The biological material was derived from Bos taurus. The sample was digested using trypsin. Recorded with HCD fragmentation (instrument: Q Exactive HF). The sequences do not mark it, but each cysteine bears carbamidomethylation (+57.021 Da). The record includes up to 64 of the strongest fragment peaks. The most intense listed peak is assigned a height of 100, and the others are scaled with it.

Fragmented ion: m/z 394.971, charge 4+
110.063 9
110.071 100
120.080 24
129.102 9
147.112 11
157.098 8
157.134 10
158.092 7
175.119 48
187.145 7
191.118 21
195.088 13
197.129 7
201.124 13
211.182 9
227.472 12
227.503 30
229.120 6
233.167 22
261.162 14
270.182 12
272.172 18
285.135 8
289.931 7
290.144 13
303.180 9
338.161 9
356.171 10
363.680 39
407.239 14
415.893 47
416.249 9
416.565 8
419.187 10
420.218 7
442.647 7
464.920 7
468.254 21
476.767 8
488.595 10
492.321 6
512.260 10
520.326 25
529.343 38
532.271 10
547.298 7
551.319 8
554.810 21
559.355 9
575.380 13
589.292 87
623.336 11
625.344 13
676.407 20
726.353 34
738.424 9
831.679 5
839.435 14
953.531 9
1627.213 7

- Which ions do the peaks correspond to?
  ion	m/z
y1	175.12
y2	290.14
y3	419.19
y4	532.27
y5	589.29
y6	726.35
y6^2	363.68
y7	839.44
y7^2	420.22
y8^2	476.77
y10^2	554.81
y11^2	623.34
y11^3	415.89
y12^3	464.92
y13^3	488.60
b6	625.34
b7	738.42
b13^3	468.25
y1-17	158.09
a2	157.13
int GV-28	129.10
int GV	157.10
int HG	195.09
int GVL	270.18
int FH	285.14
int AFH	356.17
int HGVL	407.24
imm. H	110.07
imm. F	120.08

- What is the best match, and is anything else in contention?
  LAFHGVLLHGLEDR
Estimated confidence: near certain

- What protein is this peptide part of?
  Selenocysteine-specific elongation factor (EEFSEC, A0AAA9TPD5), residues 438 to 451.